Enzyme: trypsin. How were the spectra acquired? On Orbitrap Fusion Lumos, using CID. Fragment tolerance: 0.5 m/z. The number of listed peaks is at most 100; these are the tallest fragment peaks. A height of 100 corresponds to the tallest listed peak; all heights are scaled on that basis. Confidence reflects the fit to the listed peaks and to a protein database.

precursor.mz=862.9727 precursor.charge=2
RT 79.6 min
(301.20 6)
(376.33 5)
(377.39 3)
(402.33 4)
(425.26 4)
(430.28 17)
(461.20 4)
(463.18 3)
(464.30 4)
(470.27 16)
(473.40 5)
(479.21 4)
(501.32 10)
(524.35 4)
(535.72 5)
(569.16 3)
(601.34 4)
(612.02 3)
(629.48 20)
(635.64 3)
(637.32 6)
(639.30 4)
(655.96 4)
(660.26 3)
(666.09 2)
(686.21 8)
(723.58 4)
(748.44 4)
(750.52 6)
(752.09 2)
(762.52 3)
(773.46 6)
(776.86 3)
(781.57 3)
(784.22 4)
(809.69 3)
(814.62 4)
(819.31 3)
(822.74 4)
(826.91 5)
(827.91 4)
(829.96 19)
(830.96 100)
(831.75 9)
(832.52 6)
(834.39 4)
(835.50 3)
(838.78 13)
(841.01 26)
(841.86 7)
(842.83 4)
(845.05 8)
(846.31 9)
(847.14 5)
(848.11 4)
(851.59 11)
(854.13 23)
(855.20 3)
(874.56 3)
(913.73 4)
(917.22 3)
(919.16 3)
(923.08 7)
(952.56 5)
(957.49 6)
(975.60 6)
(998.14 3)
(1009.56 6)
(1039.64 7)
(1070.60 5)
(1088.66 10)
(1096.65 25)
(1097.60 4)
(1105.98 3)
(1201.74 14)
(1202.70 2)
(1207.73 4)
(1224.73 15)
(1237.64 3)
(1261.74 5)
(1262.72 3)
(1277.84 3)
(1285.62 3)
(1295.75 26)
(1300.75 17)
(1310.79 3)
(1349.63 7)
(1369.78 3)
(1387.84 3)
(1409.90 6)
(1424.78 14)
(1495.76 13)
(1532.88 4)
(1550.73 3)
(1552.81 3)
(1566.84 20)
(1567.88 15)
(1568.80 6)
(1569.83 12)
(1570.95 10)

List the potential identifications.
* (+229.16)-AEAQGSTTLLVSYR | 99%

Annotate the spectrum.
m/z 301.20: b_1
m/z 402.33: a_2
m/z 425.26: y_3
m/z 430.28: b_2
m/z 473.40: a_3
m/z 501.32: b_3
m/z 524.35: y_4
m/z 629.48: b_4
m/z 637.32: y_5
m/z 750.52: y_6
m/z 773.46: b_6
m/z 851.59: y_7
m/z 854.13: precursor-H2O^2
m/z 874.56: b_7
m/z 952.56: y_8
m/z 957.49: b_8-H2O
m/z 975.60: b_8
m/z 1039.64: y_9
m/z 1070.60: b_9-H2O
m/z 1088.66: b_9
m/z 1096.65: y_10
m/z 1097.60: y_10+i
m/z 1201.74: b_10
m/z 1202.70: b_10+i
m/z 1207.73: y_11-NH3
m/z 1224.73: y_11
m/z 1295.75: y_12
m/z 1300.75: b_11
m/z 1369.78: b_12-H2O
m/z 1387.84: b_12
m/z 1424.78: y_13
m/z 1532.88: b_13-H2O

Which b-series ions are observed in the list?
b1, b2, b3, b4, b6, b7, b8, b9, b10, b11 and b12.

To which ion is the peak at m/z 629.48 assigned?
Ion: b_4. m/z: 629.48. Corresponds to the first 4 residues (AEAQ), charge 1+.

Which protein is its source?
Nuclear pore membrane glycoprotein 210 (NUP210, Q8TEM1), residues 612 to 625.

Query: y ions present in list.
y3, y4, y5, y6, y7, y8, y9, y10, y11, y12 and y13.